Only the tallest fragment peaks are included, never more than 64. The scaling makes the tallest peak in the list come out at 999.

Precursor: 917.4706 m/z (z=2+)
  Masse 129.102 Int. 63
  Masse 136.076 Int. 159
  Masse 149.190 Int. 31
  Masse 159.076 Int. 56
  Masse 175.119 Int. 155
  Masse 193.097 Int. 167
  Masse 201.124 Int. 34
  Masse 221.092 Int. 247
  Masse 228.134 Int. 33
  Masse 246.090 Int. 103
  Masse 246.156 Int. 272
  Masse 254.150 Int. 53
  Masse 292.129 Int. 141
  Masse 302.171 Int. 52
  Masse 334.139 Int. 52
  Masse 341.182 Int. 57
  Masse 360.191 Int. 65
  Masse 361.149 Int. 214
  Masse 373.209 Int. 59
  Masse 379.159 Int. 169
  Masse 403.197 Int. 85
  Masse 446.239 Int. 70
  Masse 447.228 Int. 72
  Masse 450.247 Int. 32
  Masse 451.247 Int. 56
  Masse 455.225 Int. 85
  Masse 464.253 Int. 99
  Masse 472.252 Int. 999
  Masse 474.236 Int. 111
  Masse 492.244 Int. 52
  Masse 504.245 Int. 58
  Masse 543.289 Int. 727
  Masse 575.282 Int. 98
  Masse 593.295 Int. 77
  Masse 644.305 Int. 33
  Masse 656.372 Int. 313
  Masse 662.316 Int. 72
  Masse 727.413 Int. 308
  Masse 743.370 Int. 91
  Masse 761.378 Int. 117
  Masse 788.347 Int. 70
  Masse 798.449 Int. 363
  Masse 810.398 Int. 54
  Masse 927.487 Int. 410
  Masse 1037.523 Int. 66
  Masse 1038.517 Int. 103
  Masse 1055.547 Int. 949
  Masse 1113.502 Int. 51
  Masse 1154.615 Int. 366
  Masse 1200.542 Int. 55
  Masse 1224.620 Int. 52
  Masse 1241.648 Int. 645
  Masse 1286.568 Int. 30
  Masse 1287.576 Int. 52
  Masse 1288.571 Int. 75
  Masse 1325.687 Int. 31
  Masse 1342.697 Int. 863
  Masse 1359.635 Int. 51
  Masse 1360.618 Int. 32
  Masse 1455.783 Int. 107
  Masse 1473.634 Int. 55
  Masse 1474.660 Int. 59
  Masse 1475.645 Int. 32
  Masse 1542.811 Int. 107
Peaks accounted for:
y1 +R	175.119
y2 +A	246.156
y4 +PE	472.252
y5 +A	543.289
y6 +L	656.372
y7 +A	727.413
y8 +A	798.449
y9 +E	927.487
y9²⁺	464.253
y10 +Q	1055.547
y11 +V	1154.615
y12 +S	1241.648
y13 +T	1342.697
y14 +L	1455.783
y15 +S	1542.811
b2 +GY	221.092
b3 +A	292.129
b4 +S	379.159
b5 +L	492.244
b6 +T	593.295
y4-NH3	455.225
y10-NH3	1038.517
y12-NH3	1224.620
b4-H2O	361.149
b5-H2O	474.236
b6-H2O	575.282
b7-H2O	662.316
b8-H2O	761.378
a2	193.097
internal-AS	159.076
internal-SL	201.124
internal-VQ	228.134
internal-SLT	302.171
internal-ASLT	373.209
imm. Y	136.076
Candidate: GYASLTSVQEAALAPEAR [99%]
Modified residues: none | Monoisotopic mass: 1832.9268 Da | Mass error: -0.1 ppm | Share of listed intensity explained: 84% | Cleavages seen: 15 of 17 | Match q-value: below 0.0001 | Protein match: DEAD/DEAH box helicase domain protein (Pden_4366, A1BA86) | Position in protein: 28-45 | Protein's organism: Paracoccus denitrificans | Measured neutral mass: 1832.927 Da | Residues whose order the peaks leave open: G1-Y2, P15-E16

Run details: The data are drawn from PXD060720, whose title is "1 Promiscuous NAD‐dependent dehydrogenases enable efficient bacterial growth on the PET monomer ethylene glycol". Taxonomy: Paracoccus denitrificans SD1. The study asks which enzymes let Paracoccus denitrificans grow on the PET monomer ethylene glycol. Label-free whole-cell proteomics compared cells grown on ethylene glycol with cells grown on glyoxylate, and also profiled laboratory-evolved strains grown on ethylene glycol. The sample: material: cells. enzyme=trypsin. The spectra come from Orbitrap Exploris 480, and fragmentation was by HCD.